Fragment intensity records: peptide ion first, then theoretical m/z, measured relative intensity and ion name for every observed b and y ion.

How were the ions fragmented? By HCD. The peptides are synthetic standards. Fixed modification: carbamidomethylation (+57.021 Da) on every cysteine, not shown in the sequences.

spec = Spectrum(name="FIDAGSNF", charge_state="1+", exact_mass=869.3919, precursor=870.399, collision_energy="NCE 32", peak_list=[
    (166.086, 5.0, "y1"),
    (261.160, 32.0, "b2"),
    (280.129, 27.0, "y2"),
    (367.161, 11.0, "y3"),
    (376.187, 100.0, "b3"),
    (424.183, 5.0, "y4"),
    (447.224, 14.0, "b4"),
    (495.220, 7.0, "y5"),
    (504.245, 8.0, "b5"),
    (591.277, 7.0, "b6"),
    (610.247, 4.0, "y6"),
    (705.320, 6.0, "b7")
])

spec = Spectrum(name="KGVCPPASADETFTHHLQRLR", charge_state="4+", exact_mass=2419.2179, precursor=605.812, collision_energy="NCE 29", peak_list=[
    (175.119, 28.6, "y1"),
    (271.641, 8.6, "b5^2"),
    (285.192, 2.9, "b3"),
    (288.203, 5.7, "y2"),
    (320.168, 11.4, "b6^2"),
    (354.209, 8.6, "y8^3"),
    (355.686, 5.7, "b7^2"),
    (399.202, 11.4, "b8^2"),
    (403.232, 5.7, "y9^3"),
    (436.914, 11.4, "y10^3"),
    (445.223, 65.7, "b4"),
    (479.928, 5.7, "y11^3"),
    (480.286, 8.6, "y7^2"),
    (518.271, 14.3, "y12^3"),
    (530.810, 22.9, "y8^2"),
    (541.950, 14.3, "y13^3"),
    (542.276, 54.3, "b5"),
    (570.961, 14.3, "y14^3"),
    (604.344, 51.4, "y9^2"),
    (654.868, 65.7, "y10^2"),
    (659.341, 28.6, "y17^3"),
    (710.365, 42.8, "b7"),
    (719.389, 48.6, "y11^2"),
    (776.903, 100.0, "y12^2"),
    (797.397, 20.0, "b8"),
    (812.421, 48.6, "y13^2"),
    (855.937, 82.9, "y14^2"),
    (868.435, 5.7, "b9"),
    (891.456, 34.3, "y15^2"),
    (939.982, 11.4, "y16^2"),
    (983.461, 11.4, "b10")
])

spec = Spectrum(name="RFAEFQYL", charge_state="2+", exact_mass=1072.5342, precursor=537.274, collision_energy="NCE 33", peak_list=[
    (132.102, 18.0, "y1"),
    (295.165, 30.0, "y2"),
    (304.177, 1.0, "b2"),
    (326.166, 3.0, "b5^2"),
    (375.214, 4.0, "b3"),
    (504.257, 57.0, "b4"),
    (651.325, 39.0, "b5"),
    (779.383, 100.0, "b6"),
    (942.447, 17.0, "b7")
])

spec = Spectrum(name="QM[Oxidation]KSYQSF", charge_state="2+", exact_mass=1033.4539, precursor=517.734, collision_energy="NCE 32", peak_list=[
    (166.086, 100.0, "y1"),
    (253.118, 79.0, "y2"),
    (276.101, 7.0, "b2"),
    (327.649, 5.0, "b5^2"),
    (435.195, 7.0, "b7^2"),
    (654.292, 20.0, "b5"),
    (759.367, 15.0, "y6"),
    (869.382, 4.0, "b7")
])

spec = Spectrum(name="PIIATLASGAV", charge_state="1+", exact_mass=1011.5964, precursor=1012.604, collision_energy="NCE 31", peak_list=[
    (189.123, 3.2, "y2"),
    (211.144, 93.6, "b2"),
    (324.228, 100.0, "b3"),
    (395.265, 67.7, "b4"),
    (404.214, 3.2, "y5"),
    (496.313, 72.0, "b5"),
    (517.298, 2.1, "y6"),
    (609.397, 24.7, "b6"),
    (618.346, 3.2, "y7"),
    (824.488, 38.7, "b9")
])

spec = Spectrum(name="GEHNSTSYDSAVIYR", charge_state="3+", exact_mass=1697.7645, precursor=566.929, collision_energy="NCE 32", peak_list=[
    (175.119, 36.8, "y1"),
    (187.071, 5.3, "b2"),
    (275.671, 3.2, "y4^2"),
    (324.130, 10.5, "b3"),
    (338.182, 28.4, "y2"),
    (438.173, 11.6, "b4"),
    (451.266, 86.3, "y3"),
    (493.751, 3.2, "y8^2"),
    (496.191, 5.3, "b9^2"),
    (525.205, 9.5, "b5"),
    (539.707, 4.2, "b10^2"),
    (550.335, 100.0, "y4"),
    (621.372, 38.9, "y5"),
    (626.253, 13.7, "b6"),
    (708.404, 55.8, "y6"),
    (713.285, 24.2, "b7"),
    (823.431, 44.2, "y7"),
    (876.348, 6.3, "b8"),
    (986.494, 6.3, "y8"),
    (991.375, 9.5, "b9"),
    (1078.407, 2.1, "b10"),
    (1149.444, 6.3, "b11"),
    (1248.513, 2.1, "b12")
])

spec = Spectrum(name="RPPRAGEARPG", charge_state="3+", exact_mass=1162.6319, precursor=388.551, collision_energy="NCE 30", peak_list=[
    (173.092, 40.0, "y2"),
    (254.161, 28.0, "b2"),
    (329.193, 3.0, "y3"),
    (382.712, 14.0, "b7^2"),
    (400.230, 32.0, "y4"),
    (418.230, 18.0, "b8^2"),
    (455.746, 23.0, "y9^2"),
    (504.273, 100.0, "y10^2"),
    (529.273, 7.0, "y5"),
    (586.294, 22.0, "y6"),
    (657.331, 21.0, "y7")
])